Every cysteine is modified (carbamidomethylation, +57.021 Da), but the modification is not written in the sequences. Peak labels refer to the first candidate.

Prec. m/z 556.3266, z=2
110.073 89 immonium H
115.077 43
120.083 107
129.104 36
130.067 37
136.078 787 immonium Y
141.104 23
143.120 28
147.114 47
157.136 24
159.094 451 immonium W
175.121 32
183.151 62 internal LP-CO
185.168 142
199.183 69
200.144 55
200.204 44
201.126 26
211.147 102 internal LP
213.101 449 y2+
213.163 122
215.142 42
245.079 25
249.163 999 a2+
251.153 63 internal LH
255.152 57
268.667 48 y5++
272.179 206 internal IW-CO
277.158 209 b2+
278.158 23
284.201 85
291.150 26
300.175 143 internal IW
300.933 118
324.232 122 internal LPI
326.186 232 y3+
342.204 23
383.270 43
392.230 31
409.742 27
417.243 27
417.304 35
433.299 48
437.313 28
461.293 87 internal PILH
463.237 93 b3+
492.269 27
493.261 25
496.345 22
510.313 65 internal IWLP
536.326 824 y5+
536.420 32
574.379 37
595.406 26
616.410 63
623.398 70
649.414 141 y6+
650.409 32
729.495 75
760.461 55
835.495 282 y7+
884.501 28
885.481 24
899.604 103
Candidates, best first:
1. YIWLPILHG (prob. 95%)
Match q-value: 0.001 | Precursor neutral mass: 1110.639 Da | Cleavage: one end was not made by the enzyme | Stretches of unproven order: Y1-I2, P5-I6, H8-G9

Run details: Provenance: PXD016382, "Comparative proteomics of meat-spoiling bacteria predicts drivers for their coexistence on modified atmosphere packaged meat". Sample details: material: bacterial cells; medium: meat simulation medium; time: exponential growth phase. The proteins underwent trypsin digestion. The peptide ions were fragmented by HCD; the mass spectrometer was Q Exactive HF-X.